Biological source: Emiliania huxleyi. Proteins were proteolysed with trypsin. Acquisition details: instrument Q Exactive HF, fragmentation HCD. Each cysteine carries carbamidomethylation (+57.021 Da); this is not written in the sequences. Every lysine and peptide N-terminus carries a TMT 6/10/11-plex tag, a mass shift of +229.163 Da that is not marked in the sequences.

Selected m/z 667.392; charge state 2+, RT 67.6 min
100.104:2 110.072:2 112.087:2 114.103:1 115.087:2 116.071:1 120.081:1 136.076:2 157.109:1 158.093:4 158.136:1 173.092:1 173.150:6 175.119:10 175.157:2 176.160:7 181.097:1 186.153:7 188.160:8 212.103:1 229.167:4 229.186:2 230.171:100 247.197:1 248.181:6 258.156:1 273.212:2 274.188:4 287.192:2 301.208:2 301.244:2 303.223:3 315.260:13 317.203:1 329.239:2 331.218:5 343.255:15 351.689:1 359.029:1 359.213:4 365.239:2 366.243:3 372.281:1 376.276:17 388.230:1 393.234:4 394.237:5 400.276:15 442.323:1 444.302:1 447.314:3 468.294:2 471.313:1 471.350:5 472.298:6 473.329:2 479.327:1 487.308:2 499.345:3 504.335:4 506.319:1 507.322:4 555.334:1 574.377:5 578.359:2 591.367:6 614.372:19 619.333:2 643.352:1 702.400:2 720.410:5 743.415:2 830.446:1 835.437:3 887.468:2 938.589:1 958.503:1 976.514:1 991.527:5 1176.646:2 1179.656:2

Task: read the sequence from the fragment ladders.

Converting the precursor at m/z 667.392 (2+) to neutral mass gives 1332.769 Da.

y ladder, starting at 19.018 for water plus a proton, read from the C-terminus:
y1 376.276: +357.258 = K(+229.16)
y2 447.314: +71.038 = A
y3 504.335: +57.021 = G
y4 591.367: +87.032 = S
y5 720.410: +129.043 = E
y6 835.437: +115.027 = D
y 991.527: +156.090 = maybe R, or G + V; order not shown
Step from the last y ion to MH+: 342.25 = L/I with the terminal +229.16

b series, read from the N-terminus, starting from a proton (1.007):
b1 343.255: +342.248 = L/I with the terminal +229.16
b2 400.276: +57.021 = G
b3 499.345: +99.069 = V
b4 614.372: +115.027 = D
b5 743.415: +129.043 = E
b6 830.446: +87.031 = S
b7 887.468: +57.022 = G
b8 958.503: +71.035 = A
MH+ less water exceeds the last b ion by 357.26, corresponding to K(+229.16)

Sequence matched: LGVDESGAK (theoretical mass 1332.765 Da). Note that the steps do not separate L from I.

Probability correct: 99%
Ion assignments: 230.17: whole tag, 614.37: b(4)+, 376.28: y(1)+, 343.26: b(1)+, 400.28: b(2)+, 315.26: a(1)+, 591.37: y(4)+, 991.53: y(8)+, 720.41: y(5)+, 471.35: a(3)+, 504.34: y(3)+, 499.35: b(3)+, 447.31: y(2)+, 835.44: y(6)+, 702.40: y(5)-H2O+, 743.42: b(5)+, 887.47: b(7)+, 487.31: y(3)-NH3+, 830.45: b(6)+, 958.50: b(8)+, 372.28: a(2)+